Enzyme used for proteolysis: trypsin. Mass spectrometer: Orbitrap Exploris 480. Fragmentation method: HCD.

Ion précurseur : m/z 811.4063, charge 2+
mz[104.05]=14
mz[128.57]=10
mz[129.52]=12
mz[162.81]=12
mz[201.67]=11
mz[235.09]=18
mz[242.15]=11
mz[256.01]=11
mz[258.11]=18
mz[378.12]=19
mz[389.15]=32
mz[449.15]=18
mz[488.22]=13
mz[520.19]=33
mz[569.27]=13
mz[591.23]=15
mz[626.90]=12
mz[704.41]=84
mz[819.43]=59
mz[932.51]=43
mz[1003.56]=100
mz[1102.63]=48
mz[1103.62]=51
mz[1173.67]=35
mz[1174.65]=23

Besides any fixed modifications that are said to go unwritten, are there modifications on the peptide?
No, there is none to report.

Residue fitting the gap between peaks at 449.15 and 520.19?
The residue matching the gap of 71.04 is alanine (A), residue mass 71.04.

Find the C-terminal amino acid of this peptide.
R = arginine.

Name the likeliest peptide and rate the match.
MMDAAVAIDGPVYIR (0.99)

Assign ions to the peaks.
ion	m/z
immonium M	104.05
a2	235.09
internal AAV	242.15
internal DAA	258.11
b3	378.12
internal MDAA	389.15
b4	449.15
b5	520.19
y6	704.41
y7	819.43
y8	932.51
y9	1003.56
y10	1102.63
y11	1173.67

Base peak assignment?
The ion at m/z 1003.56 is y9, corresponding to the last 9 residues (AIDGPVYIR), charge 1+.

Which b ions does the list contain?
b3, b4 and b5.

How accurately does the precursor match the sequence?
We calculate m/z 811.4075, so the error is -1.4 ppm.